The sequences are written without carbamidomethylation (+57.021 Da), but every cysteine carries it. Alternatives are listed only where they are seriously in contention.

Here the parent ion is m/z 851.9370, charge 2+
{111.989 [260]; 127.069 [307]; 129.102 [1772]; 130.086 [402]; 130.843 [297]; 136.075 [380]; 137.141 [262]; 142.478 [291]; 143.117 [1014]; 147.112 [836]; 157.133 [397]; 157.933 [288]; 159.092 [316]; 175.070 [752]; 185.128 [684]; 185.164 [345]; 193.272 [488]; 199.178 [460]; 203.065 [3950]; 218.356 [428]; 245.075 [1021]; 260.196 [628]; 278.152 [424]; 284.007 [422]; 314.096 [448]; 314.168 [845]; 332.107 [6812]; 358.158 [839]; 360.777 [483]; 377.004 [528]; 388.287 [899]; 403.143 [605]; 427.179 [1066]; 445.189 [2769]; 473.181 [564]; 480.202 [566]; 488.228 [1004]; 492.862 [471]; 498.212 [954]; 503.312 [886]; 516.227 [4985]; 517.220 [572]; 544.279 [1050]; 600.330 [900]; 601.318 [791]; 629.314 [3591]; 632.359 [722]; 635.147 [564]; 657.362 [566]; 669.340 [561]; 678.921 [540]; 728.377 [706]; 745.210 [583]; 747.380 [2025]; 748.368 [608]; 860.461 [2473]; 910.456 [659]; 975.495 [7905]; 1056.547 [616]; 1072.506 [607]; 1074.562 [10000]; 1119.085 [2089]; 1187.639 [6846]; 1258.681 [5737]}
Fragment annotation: 147.11 [y1 +K] | 260.20 [y2 +L] | 388.29 [y3 +K] | 503.31 [y4 +D] | 632.36 [y5 +E] | 747.38 [y6 +D] | 860.46 [y7 +L] | 975.50 [y8 +D] | 1074.56 [y9 +V] | 1187.64 [y10 +L] | 1258.68 [y11 +A] | 203.07 [b2 +SD] | 332.11 [b3 +E] | 445.19 [b4 +L] | 516.23 [b5 +A] | 629.31 [b6 +L] | 728.38 [b7 +V] | 129.10 [y1-H2O] | 130.09 [y1-NH3] | 1056.55 [y9-H2O] | 314.10 [b3-H2O] | 427.18 [b4-H2O] | 498.21 [b5-H2O] | 175.07 [a2] | 488.23 [a5] | 601.32 [a6] | 157.13 [internal LA-CO] | 185.13 [internal LA] | 245.08 [internal DE] | 314.17 [internal ELA] | 358.16 [internal DEL]
Shortlist:
* SDELALVDLDEDKLK - 0.99
Mods: none
Cleavages seen: 13 of 14
From protein: L-lactate dehydrogenase A-like 6B (LDHAL6B, Q9BYZ2)
Location: 94-108
Precursor neutral mass: 1701.859 Da

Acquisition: The origin of the sample is Homo sapiens. Fragmented by HCD.